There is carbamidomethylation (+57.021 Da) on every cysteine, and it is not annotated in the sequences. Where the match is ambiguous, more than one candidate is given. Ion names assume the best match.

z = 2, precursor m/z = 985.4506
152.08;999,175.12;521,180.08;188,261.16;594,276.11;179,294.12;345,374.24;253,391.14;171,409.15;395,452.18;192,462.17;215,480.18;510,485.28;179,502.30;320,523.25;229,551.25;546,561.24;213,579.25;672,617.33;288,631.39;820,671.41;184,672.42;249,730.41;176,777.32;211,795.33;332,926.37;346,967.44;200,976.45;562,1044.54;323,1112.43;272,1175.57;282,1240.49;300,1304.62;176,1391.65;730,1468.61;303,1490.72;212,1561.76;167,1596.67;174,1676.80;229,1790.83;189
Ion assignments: y(2) +NK at 261.16 | y(3) +L at 374.24 | y(4) +Q at 502.30 | y(5) +D at 617.33 | y(6) +L at 730.41 | y(9) +GEQ at 1044.54 | y(10) +M at 1175.57 | y(11) +E at 1304.62 | y(12) +S at 1391.65 | y(13) +V at 1490.72 | y(14) +A at 1561.76 | y(15) +D at 1676.80 | y(16) +N at 1790.83 | b(1) +[+42.0106]-H at 180.08 | b(2) +N at 294.12 | b(3) +D at 409.15 | b(4) +A at 480.18 | b(5) +V at 579.25 | b(7) +SE at 795.33 | b(8) +M at 926.37 | b(10) +GE at 1112.43 | b(11) +Q at 1240.49 | b(13) +LD at 1468.61 | b(14) +Q at 1596.67 | y(4)-NH3 at 485.28 | b(2)-H2O at 276.11 | b(3)-H2O at 391.14 | b(4)-H2O at 462.17 | b(5)-H2O at 561.24 | b(7)-H2O at 777.32 | a(1) at 152.08 | p-H2O^2 at 976.45
Match: [+42.0106]-HNDAVSEMGEQLDQLNK 90%
Chemical formula: C80H128N24O32S
Error: +1.0 ppm
Backbone bonds with an ion: 14 of 16
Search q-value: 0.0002
Measured neutral mass: 1968.887 Da

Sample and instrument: Species of origin: Bombyx mori. Recorded for this sample: material: whole animal; time: pupa, day 3 post-pupation; stage: pupa. The proteins were cleaved with trypsin. Precursors were fragmented using HCD; instrument: Orbitrap Exploris 480.